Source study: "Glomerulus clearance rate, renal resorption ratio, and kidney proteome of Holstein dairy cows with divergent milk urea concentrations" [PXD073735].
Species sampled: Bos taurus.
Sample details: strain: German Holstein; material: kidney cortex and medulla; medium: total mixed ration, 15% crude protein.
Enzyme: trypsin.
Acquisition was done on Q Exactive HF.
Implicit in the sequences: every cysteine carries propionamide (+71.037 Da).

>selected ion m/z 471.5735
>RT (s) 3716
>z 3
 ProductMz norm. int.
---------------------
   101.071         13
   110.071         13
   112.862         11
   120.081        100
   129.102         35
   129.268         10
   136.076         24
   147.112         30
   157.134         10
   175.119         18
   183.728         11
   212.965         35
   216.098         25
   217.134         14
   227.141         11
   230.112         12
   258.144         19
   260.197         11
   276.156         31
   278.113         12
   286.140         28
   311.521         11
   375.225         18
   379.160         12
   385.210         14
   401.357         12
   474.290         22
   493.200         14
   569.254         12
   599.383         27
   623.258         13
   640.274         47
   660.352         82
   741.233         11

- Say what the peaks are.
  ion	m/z
y1+	147.11
y2+	276.16
y3+	375.23
y4+	474.29
y6+	660.35
b2+	216.10
b3+	379.16
b4+	493.20
b5+	640.27
y1-H2O+	129.10
y2-H2O+	258.14
b5-NH3+	623.26
internal YN	278.11
internal ADV	286.14
internal ADVV	385.21
imm. Q	101.07
imm. F	120.08
imm. Y	136.08

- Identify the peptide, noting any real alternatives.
  SQYNFIADVVEK
How sure: confident, 99%